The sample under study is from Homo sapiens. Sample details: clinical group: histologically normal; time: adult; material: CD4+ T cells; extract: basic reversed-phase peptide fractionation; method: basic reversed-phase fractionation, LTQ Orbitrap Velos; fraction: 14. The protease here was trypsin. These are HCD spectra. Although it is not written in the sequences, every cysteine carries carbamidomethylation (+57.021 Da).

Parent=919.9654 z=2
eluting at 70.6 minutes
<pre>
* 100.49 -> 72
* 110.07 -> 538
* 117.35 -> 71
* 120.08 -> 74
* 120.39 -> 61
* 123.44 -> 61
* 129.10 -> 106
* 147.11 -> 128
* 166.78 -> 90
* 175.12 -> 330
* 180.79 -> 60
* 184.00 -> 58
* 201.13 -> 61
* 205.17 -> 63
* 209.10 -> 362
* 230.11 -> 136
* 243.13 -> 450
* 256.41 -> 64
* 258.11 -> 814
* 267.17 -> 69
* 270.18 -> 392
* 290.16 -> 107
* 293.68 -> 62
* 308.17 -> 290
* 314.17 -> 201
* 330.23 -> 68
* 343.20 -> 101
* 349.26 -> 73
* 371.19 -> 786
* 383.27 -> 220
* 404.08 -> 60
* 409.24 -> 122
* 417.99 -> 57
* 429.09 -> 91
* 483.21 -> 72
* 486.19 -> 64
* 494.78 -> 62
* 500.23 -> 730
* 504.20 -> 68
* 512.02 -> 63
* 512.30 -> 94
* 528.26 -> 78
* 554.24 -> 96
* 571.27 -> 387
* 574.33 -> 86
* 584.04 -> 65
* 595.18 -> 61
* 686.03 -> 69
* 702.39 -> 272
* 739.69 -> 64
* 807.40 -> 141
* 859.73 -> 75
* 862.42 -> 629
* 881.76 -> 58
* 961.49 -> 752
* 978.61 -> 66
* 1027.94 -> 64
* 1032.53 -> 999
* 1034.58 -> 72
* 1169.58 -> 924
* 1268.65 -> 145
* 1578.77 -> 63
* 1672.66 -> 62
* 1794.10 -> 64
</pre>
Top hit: [+43.0058]-DVLEAVHAVCGAASQLR (confident, 99%)
Mods: carbamylation on the N-terminus; Formula: C76H127N25O26S; Precursor error: +3.1 ppm; Explained intensity: 71%; Backbone bonds with an ion: 11 of 16; Protein match: F-box/LRR-repeat protein 8 (FBXL8, Q96CD0); Neutral mass: 1837.916 Da; Order not shown by the fragments: D1-V2, G11-A12, A13-L16
Peak labels: y1 +R (175.12), y5 (574.33), y7 +GA (702.39), y8 +C (862.42), y9 +V (961.49), y10 +A (1032.53), y11 +H (1169.58), y12 +V (1268.65), b2 +[+43.0058]-DV (258.11), b3 +L (371.19), b4 +E (500.23), b5 +A (571.27), b7 +VH (807.40), a2 (230.11), a3 (343.20), internal-HA (209.10), internal-LE (243.13), internal-AVH (308.17), internal-LEA (314.17), imm. H (110.07)